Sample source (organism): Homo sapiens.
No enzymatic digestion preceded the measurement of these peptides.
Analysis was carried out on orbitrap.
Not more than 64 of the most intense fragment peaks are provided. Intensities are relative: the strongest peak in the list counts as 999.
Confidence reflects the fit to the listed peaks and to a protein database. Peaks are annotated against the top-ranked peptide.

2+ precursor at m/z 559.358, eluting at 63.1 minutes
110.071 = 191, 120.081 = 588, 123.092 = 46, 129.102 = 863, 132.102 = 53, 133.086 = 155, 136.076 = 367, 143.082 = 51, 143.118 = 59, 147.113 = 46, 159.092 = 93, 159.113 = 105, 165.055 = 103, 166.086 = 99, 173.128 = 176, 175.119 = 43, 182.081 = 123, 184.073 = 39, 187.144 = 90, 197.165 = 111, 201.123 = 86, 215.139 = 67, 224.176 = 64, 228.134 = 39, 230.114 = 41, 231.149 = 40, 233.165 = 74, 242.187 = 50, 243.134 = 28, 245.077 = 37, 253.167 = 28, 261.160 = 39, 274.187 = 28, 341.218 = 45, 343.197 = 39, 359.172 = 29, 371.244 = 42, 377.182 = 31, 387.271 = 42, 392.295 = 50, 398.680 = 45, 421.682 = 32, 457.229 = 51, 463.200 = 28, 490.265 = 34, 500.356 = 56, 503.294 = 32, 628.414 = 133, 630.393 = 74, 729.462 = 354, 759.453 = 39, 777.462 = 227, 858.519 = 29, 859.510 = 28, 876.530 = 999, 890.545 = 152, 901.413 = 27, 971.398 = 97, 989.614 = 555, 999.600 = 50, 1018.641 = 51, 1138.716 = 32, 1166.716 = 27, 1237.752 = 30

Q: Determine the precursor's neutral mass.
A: The neutral mass is 1116.701 Da, from (m/z − 1.00728) × 2.

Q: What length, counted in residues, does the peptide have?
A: Residue count: 9.

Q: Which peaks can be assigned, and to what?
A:
y2 274.19
y3 387.27
y4 500.36
y5 628.41
y6 729.46
y7 876.53
y8 989.61
b2 242.19
y7-H2O 858.52
y7-NH3 859.51
b2-H2O 224.18
b3-H2O 371.24
internal TQI 343.20
internal FTQ-H2O 359.17
internal FTQ 377.18
internal LFTQ 490.27
immonium F 120.08

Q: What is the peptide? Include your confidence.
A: KLFTQILRV
Est. probability: 0.99